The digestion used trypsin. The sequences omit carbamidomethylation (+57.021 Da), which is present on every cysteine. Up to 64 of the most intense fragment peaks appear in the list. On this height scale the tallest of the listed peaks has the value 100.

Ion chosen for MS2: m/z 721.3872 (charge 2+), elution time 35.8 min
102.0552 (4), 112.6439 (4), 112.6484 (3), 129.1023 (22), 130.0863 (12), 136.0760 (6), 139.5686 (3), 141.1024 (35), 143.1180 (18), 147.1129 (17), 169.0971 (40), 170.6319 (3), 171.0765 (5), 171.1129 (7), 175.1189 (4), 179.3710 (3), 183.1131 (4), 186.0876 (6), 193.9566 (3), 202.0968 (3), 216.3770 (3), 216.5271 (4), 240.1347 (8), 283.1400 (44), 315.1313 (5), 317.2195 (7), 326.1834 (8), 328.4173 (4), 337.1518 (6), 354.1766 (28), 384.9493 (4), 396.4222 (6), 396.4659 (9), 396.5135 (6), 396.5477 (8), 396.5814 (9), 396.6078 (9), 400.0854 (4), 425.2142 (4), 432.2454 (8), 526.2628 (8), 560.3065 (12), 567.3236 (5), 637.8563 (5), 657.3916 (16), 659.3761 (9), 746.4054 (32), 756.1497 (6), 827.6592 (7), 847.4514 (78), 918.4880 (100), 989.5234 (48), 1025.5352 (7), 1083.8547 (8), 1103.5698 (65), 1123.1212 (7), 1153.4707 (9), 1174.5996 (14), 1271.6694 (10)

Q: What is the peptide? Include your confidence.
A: VAPANAATSVQDAVK (confidence 0.99)

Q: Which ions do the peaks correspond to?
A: 129.1023 (y1-H2O); 130.0863 (y1-NH3); 141.1024 (internal AP-CO); 143.1180 (a2); 147.1129 (y1); 169.0971 (internal AP); 171.1129 (b2); 186.0876 (internal AN); 240.1347 (internal APA); 283.1400 (internal PAN); 315.1313 (internal QDA); 317.2195 (y3); 354.1766 (internal APAN); 425.2142 (internal PANAA); 432.2454 (y4); 526.2628 (internal PANAAT); 560.3065 (y5); 659.3761 (y6); 746.4054 (y7); 847.4514 (y8); 918.4880 (y9); 989.5234 (y10); 1103.5698 (y11); 1174.5996 (y12); 1271.6694 (y13)

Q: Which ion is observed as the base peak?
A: The signal at m/z 918.4880 corresponds to y9, namely the last 9 residues (ATSVQDAVK), charge 1+.

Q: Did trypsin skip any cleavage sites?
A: Missed cleavages: none.